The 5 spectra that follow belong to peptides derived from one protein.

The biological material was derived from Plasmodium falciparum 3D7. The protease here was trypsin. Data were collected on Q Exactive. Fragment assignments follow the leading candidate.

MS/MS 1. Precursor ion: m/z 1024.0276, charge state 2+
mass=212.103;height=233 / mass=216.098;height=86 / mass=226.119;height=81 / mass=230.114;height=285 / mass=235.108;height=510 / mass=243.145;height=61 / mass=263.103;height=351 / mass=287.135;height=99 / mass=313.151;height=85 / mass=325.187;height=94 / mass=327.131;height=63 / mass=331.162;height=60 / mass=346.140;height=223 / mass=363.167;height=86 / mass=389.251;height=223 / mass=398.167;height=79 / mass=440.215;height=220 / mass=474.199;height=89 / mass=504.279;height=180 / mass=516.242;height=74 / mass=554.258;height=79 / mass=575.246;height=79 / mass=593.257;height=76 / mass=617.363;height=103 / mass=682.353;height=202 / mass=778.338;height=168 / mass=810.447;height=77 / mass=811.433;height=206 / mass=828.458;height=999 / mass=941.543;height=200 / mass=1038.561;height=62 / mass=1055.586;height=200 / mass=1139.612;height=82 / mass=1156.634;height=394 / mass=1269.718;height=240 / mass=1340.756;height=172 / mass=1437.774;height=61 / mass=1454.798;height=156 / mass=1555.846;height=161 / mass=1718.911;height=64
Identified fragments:
- 389.251: y_3
- 504.279: y_4
- 617.363: y_5
- 828.458: y_7
- 941.543: y_8
- 1055.586: y_9
- 1156.634: y_10
- 1269.718: y_11
- 1340.756: y_12
- 1454.798: y_13
- 1555.846: y_14
- 263.103: b_2
- 593.257: b_5
- 778.338: b_7
- 810.447: y_7-H2O
- 811.433: y_7-NH3
- 1038.561: y_9-NH3
- 1139.612: y_10-NH3
- 1437.774: y_13-NH3
- 346.140: b_3-H2O
- 474.199: b_4-H2O
- 575.246: b_5-H2O
- 235.108: a_2
- 212.103: internal PN
- 216.098: internal TN
- 230.114: internal TQ
- 243.145: internal NK
- 287.135: internal TNA
- 313.151: internal TQT-H2O
- 325.187: internal NLP
- 331.162: internal TQT
- 440.215: internal PNLD
- 554.258: internal PNLDN
- 682.353: internal PNLDNK
Best match: DFTQTNALTNLPNLDNKK, 99%

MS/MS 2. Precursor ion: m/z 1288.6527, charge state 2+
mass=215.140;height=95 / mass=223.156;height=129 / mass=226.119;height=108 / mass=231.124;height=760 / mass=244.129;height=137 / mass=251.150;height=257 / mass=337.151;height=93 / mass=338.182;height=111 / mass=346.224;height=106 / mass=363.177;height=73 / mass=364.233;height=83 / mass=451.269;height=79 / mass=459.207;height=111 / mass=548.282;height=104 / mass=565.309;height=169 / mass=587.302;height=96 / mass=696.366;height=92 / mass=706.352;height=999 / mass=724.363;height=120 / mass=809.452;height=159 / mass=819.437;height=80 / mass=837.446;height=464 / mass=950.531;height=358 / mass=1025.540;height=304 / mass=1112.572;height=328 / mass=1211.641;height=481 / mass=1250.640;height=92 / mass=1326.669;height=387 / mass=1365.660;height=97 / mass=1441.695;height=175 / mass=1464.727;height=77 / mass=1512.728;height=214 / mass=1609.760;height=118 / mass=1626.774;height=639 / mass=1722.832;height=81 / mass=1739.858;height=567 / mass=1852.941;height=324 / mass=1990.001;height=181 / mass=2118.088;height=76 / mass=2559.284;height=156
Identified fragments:
- 338.182: y_2
- 451.269: y_3
- 565.309: y_4
- 1025.540: y_8
- 1112.572: y_9
- 1211.641: y_10
- 1326.669: y_11
- 1441.695: y_12
- 1512.728: y_13
- 1626.774: y_14
- 1739.858: y_15
- 1852.941: y_16
- 1990.001: y_17
- 2118.088: y_18
- 215.140: b_2
- 459.207: b_4
- 587.302: b_5
- 724.363: b_6
- 837.446: b_7
- 950.531: b_8
- 1250.640: b_11
- 1365.660: b_12
- 1464.727: b_13
- 548.282: y_4-NH3
- 1609.760: y_14-NH3
- 1722.832: y_15-NH3
- 706.352: b_6-H2O
- 819.437: b_7-H2O
- 696.366: a_6
- 809.452: a_7
- 223.156: internal HL-CO
- 244.129: internal DK
- 251.150: internal HL
- 364.233: internal HLI
Best match: ITEDKHLINADDVSPSYINLYR, 99%

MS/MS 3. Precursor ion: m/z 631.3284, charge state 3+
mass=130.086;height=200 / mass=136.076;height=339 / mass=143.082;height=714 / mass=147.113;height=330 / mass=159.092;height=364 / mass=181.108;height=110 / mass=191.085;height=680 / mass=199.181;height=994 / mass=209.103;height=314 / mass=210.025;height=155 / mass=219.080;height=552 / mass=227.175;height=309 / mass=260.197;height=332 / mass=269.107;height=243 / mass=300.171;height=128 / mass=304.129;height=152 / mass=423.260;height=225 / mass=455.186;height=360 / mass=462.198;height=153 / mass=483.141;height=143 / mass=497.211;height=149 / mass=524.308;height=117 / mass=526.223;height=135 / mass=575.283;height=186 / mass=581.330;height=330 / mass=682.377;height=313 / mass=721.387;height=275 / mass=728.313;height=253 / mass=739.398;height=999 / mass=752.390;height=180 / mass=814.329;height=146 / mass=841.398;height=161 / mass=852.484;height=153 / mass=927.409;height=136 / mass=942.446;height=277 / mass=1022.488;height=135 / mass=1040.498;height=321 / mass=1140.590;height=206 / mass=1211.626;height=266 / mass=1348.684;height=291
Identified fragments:
- 147.113: y_1
- 260.197: y_2
- 423.260: y_3
- 524.308: y_4
- 581.330: y_5
- 682.377: y_6
- 739.398: y_7
- 852.484: y_8
- 1140.590: y_11
- 1211.626: y_12
- 1348.684: y_13
- 227.175: b_2
- 752.390: b_6
- 1040.498: b_9
- 130.086: y_1-NH3
- 721.387: y_7-H2O
- 1022.488: b_9-H2O
- 199.181: a_2
- 181.108: internal HA-CO
- 209.103: internal HA
- 269.107: internal MH
- 300.171: internal LW
- 455.186: internal WMH
- 526.223: internal WMHA
- 136.076: imm Y
- 159.092: imm W
Best match: ILWMHASSNLGTGTYLK, 99%

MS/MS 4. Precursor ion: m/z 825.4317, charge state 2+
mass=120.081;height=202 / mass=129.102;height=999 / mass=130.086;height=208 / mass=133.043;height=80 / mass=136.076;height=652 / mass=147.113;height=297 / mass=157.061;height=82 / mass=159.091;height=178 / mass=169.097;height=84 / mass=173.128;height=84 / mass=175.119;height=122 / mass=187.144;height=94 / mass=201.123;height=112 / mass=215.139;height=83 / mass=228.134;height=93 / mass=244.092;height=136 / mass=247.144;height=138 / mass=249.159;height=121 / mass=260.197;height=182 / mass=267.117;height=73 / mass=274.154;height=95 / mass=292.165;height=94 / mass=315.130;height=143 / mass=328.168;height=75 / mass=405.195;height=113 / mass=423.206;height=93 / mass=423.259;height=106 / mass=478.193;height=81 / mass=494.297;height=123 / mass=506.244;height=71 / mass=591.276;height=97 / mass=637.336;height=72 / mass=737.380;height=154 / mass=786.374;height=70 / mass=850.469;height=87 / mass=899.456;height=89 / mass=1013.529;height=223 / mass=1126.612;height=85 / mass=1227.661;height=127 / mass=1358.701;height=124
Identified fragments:
- 147.113: y_1
- 260.197: y_2
- 423.259: y_3
- 494.297: y_4
- 737.380: y_6
- 850.469: y_7
- 1013.529: y_8
- 1126.612: y_9
- 1227.661: y_10
- 1358.701: y_11
- 292.165: b_2
- 423.206: b_3
- 637.336: b_5
- 129.102: y_1-H2O
- 130.086: y_1-NH3
- 274.154: b_2-H2O
- 405.195: b_3-H2O
- 506.244: b_4-H2O
- 187.144: internal TI-CO
- 215.139: internal TI
- 228.134: internal IN
- 244.092: internal NE
- 315.130: internal NEA
- 478.193: internal NEAY
- 136.076: imm Y
Best match: KYMTIYINEAYIK, 99%

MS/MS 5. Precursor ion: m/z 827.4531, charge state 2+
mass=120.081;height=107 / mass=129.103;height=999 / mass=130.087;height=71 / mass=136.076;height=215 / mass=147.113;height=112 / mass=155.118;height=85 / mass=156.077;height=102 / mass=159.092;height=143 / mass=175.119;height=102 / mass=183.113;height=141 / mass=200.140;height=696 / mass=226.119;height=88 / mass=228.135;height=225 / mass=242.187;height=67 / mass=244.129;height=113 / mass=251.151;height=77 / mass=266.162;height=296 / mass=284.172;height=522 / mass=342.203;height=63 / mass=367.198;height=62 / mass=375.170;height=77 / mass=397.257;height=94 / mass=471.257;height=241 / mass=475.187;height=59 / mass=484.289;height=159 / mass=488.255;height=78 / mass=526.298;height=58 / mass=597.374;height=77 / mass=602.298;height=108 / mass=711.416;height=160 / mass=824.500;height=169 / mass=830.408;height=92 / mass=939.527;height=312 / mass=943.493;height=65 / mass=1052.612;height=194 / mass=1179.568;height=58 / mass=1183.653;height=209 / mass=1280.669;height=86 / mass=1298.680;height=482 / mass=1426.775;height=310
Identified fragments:
- 147.113: y_1
- 284.172: y_2
- 397.257: y_3
- 484.289: y_4
- 597.374: y_5
- 711.416: y_6
- 824.500: y_7
- 939.527: y_8
- 1052.612: y_9
- 1183.653: y_10
- 1298.680: y_11
- 1426.775: y_12
- 228.135: b_2
- 471.257: b_4
- 602.298: b_5
- 830.408: b_7
- 943.493: b_8
- 129.103: y_1-H2O
- 130.087: y_1-NH3
- 266.162: y_2-H2O
- 1280.669: y_11-H2O
- 200.140: a_2
- 242.187: internal LK
- 244.129: internal KD
- 251.151: internal IH
- 342.203: internal IDI
- 375.170: internal KDM
- 475.187: internal DMID
- 488.255: internal LKDM
Best match: NLKDMIDINLSIHK, 99%

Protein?
High molecular weight rhoptry protein 2 (RhopH2, C0H571).

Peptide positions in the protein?
ITEDKHLINADDVSPSYINLYR (412-433), DFTQTNALTNLPNLDNKK (477-494), NLKDMIDINLSIHK (882-895), ILWMHASSNLGTGTYLK (1045-1061), KYMTIYINEAYIK (1254-1266).

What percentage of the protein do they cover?
6% of the protein: 84 of 1378 residues.